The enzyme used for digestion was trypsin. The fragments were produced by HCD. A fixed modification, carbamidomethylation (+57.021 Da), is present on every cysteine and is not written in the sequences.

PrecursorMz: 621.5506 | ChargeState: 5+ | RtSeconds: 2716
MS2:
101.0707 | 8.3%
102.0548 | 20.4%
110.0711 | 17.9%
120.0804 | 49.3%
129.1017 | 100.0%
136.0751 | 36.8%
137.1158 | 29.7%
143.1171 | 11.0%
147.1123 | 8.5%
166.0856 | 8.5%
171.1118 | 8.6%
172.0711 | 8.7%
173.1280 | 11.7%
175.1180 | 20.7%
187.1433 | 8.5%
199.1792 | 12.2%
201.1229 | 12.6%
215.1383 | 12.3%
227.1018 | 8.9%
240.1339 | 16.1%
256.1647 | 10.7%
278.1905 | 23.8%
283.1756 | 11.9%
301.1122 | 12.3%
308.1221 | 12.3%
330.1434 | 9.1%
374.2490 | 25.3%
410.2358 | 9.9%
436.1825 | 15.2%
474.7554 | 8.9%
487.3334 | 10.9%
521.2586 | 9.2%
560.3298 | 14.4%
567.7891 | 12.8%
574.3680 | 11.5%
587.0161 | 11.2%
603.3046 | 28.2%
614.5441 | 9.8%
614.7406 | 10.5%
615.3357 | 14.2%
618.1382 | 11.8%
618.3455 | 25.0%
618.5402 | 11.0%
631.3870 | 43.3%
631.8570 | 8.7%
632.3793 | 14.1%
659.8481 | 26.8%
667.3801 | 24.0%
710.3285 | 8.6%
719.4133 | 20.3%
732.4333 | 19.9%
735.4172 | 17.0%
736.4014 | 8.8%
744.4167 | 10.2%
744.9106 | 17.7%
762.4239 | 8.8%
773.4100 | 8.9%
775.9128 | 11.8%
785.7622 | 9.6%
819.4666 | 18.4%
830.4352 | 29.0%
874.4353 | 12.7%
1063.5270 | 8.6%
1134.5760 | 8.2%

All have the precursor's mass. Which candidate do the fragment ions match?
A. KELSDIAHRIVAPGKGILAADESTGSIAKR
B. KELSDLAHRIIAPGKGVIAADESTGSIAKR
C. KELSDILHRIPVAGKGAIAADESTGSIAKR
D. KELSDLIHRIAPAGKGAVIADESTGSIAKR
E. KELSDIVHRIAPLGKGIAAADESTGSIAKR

A, KELSDIAHRIVAPGKGILAADESTGSIAKR. Count of matched b and y ions: 20 for A, 16 for B, 16 for C, 14 for D and 16 for E.

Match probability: 99%
Assignments: 102.0548 (immonium E); 110.0711 (immonium H); 175.1180 (y1); 240.1339 (b2-H2O); 256.1647 (internal LAA); 283.1756 (internal PGK); 374.2490 (y3); 410.2358 (y8++); 474.7554 (y9++); 487.3334 (y4); 567.7891 (y11++); 574.3680 (y5); 603.3046 (y12++); 618.1382 (p-NH3^5); 631.3870 (y6); 631.8570 (b11++); 659.8481 (y13++); 667.3801 (b12++); 719.4133 (b21+++); 732.4333 (y7); 735.4172 (b14-H2O++); 744.4167 (b14++); 744.9106 (y15++); 762.4239 (b22+++); 819.4666 (y8); 1063.5270 (y10); 1134.5760 (y11)